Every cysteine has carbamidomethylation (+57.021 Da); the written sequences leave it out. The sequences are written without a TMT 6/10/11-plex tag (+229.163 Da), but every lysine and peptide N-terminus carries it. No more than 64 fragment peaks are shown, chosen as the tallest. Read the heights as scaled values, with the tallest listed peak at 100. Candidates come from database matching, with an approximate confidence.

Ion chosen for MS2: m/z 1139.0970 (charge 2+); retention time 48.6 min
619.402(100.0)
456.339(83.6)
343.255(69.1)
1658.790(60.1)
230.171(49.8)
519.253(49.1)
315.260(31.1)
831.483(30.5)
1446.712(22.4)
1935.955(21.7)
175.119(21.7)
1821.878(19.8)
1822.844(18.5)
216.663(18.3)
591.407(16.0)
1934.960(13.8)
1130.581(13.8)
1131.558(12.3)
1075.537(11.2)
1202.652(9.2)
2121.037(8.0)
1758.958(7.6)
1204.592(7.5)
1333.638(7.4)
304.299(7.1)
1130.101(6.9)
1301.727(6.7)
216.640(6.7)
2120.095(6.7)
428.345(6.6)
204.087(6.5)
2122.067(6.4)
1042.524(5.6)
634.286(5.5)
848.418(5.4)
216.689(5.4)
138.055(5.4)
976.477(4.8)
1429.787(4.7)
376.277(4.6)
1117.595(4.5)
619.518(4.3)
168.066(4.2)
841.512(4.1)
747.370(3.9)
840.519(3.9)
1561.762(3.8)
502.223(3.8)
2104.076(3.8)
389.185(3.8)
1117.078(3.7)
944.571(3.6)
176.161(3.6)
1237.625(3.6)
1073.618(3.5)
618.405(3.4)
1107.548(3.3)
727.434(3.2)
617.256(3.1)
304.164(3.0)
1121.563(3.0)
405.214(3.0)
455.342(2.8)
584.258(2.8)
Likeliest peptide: ILYPDLEEVQTLDNTER
Reliability: very high
PTMs: only the fixed ones
Taxon: Rattus norvegicus
Precursor neutral mass: 2276.179 Da
Marked peaks:
619.40,b3
456.34,b2
343.26,b1
1658.79,y14
230.17,intact tag
519.25,y4
315.26,a1
831.48,b5
1446.71,y12
1935.96,y16+i
175.12,y1
1821.88,y15
591.41,a3
1934.96,y16
1130.58,precursor-NH3^2
1075.54,y9
1202.65,b8
1758.96,b13
1204.59,y10
1333.64,y11
1130.10,precursor-H2O^2
1301.73,b9
428.35,a2
634.29,y5
848.42,y7
976.48,y8
1429.79,b10
747.37,y6
1561.76,y13
502.22,y4-NH3
944.57,b6
1073.62,b7
617.26,y5-NH3
304.16,y2
405.21,y3
584.26,int PDLEE

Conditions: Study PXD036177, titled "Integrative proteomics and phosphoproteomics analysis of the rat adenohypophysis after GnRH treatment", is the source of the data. Organism: Rattus norvegicus. Sample conditions: material: adenohypophysis; multiplexed conditions: negative control and GnRH (gonadorelin) treated. Digestion of the proteins employed trypsin. Peptides were fragmented with HCD and the spectra were recorded on Q Exactive HF.